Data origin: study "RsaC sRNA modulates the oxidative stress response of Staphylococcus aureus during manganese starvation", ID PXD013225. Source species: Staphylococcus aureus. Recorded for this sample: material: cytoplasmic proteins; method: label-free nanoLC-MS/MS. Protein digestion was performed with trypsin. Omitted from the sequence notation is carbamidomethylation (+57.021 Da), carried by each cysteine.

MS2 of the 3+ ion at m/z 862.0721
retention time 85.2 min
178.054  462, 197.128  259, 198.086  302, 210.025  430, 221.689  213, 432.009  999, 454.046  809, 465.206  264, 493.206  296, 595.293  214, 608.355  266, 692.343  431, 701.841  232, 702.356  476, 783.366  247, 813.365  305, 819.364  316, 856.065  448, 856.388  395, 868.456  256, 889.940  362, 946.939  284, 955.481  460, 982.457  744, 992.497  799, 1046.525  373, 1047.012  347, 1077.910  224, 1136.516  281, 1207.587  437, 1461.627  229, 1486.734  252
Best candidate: GSANYKANNVATDAN(+0.98)HSYTSRVDK
Confidence in the match: 75%
Runners-up: other (25%)
Explained peaks: 198.086 = b3-18, 493.206 = b5, 595.293 = y10-18^2+, 692.343 = b7, 783.366 = y14^2+, 856.065 = p-18^3+, 856.388 = p-17^3+, 868.456 = y7, 946.939 = y17^2+, 955.481 = y8, 982.457 = y18^2+, 1046.525 = y19^2+, 1207.587 = y10